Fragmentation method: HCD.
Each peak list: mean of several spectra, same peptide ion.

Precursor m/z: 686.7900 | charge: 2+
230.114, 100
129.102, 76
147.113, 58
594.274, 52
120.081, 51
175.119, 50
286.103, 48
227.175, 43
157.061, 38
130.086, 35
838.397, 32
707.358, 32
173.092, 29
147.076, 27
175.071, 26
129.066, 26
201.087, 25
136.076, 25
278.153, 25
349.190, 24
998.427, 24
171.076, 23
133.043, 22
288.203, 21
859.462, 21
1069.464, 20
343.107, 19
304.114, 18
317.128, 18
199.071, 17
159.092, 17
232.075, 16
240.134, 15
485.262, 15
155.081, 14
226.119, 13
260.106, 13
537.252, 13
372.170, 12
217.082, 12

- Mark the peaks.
  147.11 y1 +K
278.15 y2 +M
349.19 y3 +A
537.25 y5 +GM
594.27 y6 +G
707.36 y7 +L
838.40 y8 +M
998.43 y9 +C[Carbamidomethyl]
1069.46 y10 +A
175.07 b2 +SS
304.11 b3 +E
129.10 y1-18
130.09 y1-17
157.06 b2-18
286.10 b3-18
147.08 a2
173.09 int EA-28
199.07 int SE-18
201.09 int EA
217.08 int SE
232.08 int AC[Carbamidomethyl]
260.11 int GMA
317.13 int GGMA
133.04 Imm-C(cam)

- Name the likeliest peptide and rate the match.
  1. SSEAC[Carbamidomethyl]MLGGMAMK	secure